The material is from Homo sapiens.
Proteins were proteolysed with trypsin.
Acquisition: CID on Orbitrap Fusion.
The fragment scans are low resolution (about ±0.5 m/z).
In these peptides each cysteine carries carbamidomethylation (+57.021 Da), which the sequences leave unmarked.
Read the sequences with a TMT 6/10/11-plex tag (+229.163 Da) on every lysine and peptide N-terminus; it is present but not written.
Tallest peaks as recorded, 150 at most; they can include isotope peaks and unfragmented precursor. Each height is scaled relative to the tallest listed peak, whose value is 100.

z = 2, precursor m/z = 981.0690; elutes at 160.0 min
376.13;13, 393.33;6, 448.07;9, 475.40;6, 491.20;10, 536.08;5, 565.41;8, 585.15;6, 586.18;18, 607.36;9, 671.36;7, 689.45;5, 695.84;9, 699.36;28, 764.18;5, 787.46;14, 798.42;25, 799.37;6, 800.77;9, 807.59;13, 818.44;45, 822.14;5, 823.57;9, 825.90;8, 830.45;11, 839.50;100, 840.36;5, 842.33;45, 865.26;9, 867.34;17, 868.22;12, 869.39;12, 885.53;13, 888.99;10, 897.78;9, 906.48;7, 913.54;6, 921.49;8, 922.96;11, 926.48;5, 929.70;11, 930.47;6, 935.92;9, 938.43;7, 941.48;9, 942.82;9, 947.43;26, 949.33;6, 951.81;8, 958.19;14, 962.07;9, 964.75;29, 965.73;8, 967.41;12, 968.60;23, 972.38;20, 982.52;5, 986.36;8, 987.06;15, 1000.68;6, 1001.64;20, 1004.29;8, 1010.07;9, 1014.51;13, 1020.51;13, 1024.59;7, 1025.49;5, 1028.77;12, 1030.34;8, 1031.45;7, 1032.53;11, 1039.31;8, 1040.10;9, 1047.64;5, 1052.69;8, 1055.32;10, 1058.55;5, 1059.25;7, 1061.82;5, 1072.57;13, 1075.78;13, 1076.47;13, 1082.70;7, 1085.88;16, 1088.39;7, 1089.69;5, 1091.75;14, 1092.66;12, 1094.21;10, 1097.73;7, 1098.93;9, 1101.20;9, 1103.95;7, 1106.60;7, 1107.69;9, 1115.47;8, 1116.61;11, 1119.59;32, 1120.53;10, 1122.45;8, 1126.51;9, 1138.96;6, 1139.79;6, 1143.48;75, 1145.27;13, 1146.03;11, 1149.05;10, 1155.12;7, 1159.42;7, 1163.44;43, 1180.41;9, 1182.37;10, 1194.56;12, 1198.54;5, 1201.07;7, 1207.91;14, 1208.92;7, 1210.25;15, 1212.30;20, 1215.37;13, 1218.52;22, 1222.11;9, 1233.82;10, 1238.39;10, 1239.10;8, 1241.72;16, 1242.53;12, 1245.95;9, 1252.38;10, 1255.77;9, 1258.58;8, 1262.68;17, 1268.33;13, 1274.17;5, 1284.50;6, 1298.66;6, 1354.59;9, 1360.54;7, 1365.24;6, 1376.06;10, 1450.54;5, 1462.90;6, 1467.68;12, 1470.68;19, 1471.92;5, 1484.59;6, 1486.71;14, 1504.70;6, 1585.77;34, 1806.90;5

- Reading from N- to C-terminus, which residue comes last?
  Lysine (K)

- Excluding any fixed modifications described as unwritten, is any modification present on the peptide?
  No modifications to list.

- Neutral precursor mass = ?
  Computed: 1960.123 Da. Method: (m/z − 1.00728) × 2.

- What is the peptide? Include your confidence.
  GIGELVSEEPFVVK
Confidence: 0.99

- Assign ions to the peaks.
  b9 (1143.48); y5 (818.44); y8 (1163.44); b13 (1585.77); b5 (699.36); y6 (947.43); b6 (798.42); b4 (586.18); y9 (1262.68); b7-H2O (867.34); b12 (1486.71); y7 (1076.47); b8 (1014.51); b7 (885.53); y1 (376.13); a5 (671.36); y2 (475.40); y11 (1504.70); b6 M+1 (799.37); y7-H2O (1058.55)

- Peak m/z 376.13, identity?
  Peak at m/z 376.13, assigned y1: the last residue (K), charge 1+.

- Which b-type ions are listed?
  b4, b5, b6, b7, b8, b9, b12 and b13.